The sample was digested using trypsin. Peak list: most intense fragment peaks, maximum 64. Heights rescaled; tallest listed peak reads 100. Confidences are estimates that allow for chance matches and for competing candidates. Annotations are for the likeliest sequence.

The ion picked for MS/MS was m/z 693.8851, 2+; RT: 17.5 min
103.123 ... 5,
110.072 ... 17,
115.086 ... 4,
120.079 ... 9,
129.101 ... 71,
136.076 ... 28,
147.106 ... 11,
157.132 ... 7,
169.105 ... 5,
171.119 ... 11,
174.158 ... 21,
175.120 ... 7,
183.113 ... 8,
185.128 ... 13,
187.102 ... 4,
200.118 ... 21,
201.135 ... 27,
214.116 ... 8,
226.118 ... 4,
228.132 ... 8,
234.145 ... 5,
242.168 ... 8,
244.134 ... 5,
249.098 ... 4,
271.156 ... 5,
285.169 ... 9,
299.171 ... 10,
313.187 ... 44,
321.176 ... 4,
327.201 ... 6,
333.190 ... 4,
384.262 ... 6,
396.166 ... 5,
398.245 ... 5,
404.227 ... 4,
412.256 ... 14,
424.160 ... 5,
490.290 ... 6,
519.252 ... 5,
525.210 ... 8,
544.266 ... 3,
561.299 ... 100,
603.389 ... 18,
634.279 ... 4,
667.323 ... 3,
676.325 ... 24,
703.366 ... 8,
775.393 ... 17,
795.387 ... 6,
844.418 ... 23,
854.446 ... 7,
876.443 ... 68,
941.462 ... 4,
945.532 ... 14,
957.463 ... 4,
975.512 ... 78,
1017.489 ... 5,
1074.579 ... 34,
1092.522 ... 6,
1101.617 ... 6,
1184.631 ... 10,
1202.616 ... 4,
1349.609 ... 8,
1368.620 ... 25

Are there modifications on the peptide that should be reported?
No, there is none to report.

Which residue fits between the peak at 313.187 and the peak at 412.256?
The step is 99.069; valine (V) has residue mass 99.068 and matches it.

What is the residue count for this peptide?
13 residues long.

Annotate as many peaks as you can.
y1 = 175.120 | y5 = 561.299 | y6 = 676.325 | y7 = 775.393 | y8 = 876.443 | y9 = 975.512 | y10 = 1074.579 | b2 = 185.128 | b3 = 313.187 | b4 = 412.256 | y11-H2O = 1184.631 | a2 = 157.132 | a4 = 384.262 | int. AQV = 299.171 | int. QVV = 327.201

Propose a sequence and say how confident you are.
IAQVVTVDPSTTR
Confidence: almost certain, 99%

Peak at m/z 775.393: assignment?
m/z 775.393, ion y7, the last 7 residues (VDPSTTR), charge 1+.

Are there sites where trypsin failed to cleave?
Missed sites: 0.